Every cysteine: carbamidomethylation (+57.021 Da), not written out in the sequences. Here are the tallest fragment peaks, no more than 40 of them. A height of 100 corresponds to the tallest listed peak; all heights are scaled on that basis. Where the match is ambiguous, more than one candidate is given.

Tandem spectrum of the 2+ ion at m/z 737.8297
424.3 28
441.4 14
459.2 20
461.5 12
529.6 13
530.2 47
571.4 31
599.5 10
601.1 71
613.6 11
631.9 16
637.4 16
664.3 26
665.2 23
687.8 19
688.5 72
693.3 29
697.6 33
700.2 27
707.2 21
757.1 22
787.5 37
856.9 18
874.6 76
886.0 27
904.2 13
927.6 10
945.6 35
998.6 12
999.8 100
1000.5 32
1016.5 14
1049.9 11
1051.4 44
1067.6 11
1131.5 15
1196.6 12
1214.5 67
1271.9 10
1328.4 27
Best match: (fo)-LAMDAASSEFYNK
Estimated confidence: 90%
Alternatives: -
Mods: formylation on the N-terminus; Calculated mass: 1473.6446 Da; Precursor error: +0.2 ppm; Intensity explained: 57%; Cleavages seen: 11 of 12; Taxon: Bacillus subtilis; Precursor neutral mass: 1473.645 Da
Assignments: y3 (424.3) | y4 (571.4) | y5 (700.2) | y6 (787.5) | y7 (874.6) | y8 (945.6) | y9 (1016.5) | y10 (1131.5) | y11^2+ (631.9) | b4 (459.2) | b5 (530.2) | b6 (601.1) | b7 (688.5) | b9 (904.2) | b10 (1051.4) | b11 (1214.5) | b12 (1328.4)

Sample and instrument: organism=Bacillus subtilis subsp. subtilis str. 168. Recorded for this sample: strain: 168; material: cells; medium: LB; extract: anti-FLAG affinity pull-down, in-gel tryptic digest. Proteins were digested with trypsin. Mass spectrometer: Q Exactive Plus. The fragment scans are low resolution (about ±0.5 m/z).